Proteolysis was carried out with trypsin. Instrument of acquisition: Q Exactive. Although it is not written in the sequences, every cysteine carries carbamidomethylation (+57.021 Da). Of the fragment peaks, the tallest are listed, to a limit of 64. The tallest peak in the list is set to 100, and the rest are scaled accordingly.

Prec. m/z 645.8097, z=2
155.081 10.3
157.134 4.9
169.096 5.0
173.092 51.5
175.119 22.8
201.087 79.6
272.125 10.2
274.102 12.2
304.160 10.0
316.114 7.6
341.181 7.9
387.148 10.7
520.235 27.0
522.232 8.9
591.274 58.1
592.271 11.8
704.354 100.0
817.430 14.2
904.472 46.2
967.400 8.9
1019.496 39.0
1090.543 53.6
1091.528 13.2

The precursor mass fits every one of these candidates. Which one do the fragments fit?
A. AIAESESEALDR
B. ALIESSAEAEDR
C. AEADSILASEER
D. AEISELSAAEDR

Option C. b and y ions matched: 1 for A, 1 for B, 12 for C and 3 for D.

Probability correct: 0.99
Identified fragments: y1 (175.12) | y2 (304.16) | y4 (520.24) | y5 (591.27) | y6 (704.35) | y7 (817.43) | y8 (904.47) | y9 (1019.50) | y10 (1090.54) | b2 (201.09) | b3 (272.13) | b4 (387.15) | a2 (173.09) | ADS internal (274.10) | EAD internal (316.11)